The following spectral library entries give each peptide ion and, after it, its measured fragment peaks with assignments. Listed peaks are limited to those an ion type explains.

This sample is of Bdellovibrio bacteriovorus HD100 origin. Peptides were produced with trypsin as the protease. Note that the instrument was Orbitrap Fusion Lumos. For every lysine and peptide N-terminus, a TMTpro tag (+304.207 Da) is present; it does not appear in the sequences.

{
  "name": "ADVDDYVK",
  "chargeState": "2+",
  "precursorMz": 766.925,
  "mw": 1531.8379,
  "x": [305.22,348.26,376.25,451.32,491.28,550.39,590.35,705.37,713.45,820.40,828.48,943.51,955.47,983.46,1042.57,1082.53,1157.60],
  "rel": [30,9,38,83,62,50,16,53,65,100,44,16,12,59,18,52,12],
  "label": ["whole tag","a1","b1","y1","b2","y2","b3","b4","y3","b5","y4","y5","a6","b6","y6","b7","y7"]
}
P(correct): 0.99

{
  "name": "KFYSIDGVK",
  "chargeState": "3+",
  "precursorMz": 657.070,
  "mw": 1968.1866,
  "x": [305.21,369.26,442.80,451.32,524.33,567.84,607.41,681.90,682.40,710.41,722.44,737.52,759.94,760.44,835.52,904.53,922.55,1085.62,1086.62,1232.68,1233.68],
  "rel": [42,24,32,100,29,43,72,45,48,27,45,13,15,15,14,38,27,11,12,13,15],
  "label": ["whole tag","b1^2","b2^2","y1","b3^2","b4^2","y3","b6^2","b6^2 13C","b7^2","y4","b1","b8^2","b8^2 13C","y5","y6-18","y6","y7","y7 13C","y8","y8 13C"]
}
P(correct): 0.99

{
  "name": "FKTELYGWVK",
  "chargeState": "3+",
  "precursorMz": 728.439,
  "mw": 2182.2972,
  "x": [305.21,424.29,442.80,451.32,452.28,493.32,550.39,557.84,614.38,695.91,724.43,724.93,736.47,793.49,817.47,817.96,866.52,956.55,1114.67,1198.68,1227.75,1299.73,1390.82,1447.84,1448.84,1633.91],
  "rel": [21,5,6,100,20,10,45,53,43,26,36,42,19,46,10,15,5,25,7,5,6,11,6,5,8,3],
  "label": ["whole tag","a1","b2^2","y1","b1","b3^2","y2","b4^2","b5^2","b6^2","b7^2","b7^2 13C","y3","y4","b8^2","b8^2 13C","y9^2","y5","b4","y7","b5","y8","b6","b7","b7 13C","b8"]
}
P(correct): 0.99

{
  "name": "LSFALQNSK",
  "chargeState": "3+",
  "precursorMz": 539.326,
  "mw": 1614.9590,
  "x": [305.21,381.72,418.30,451.32,505.33,624.40,634.39,635.38,652.40,695.44,723.43,763.43,836.52],
  "rel": [21,11,27,68,41,12,14,11,95,13,100,17,10],
  "label": ["whole tag","y4-18^2","b1","y1","b2","a3","b3-18","y3-17","b3","a4","b4","y4-17","b5"]
}
P(correct): 0.99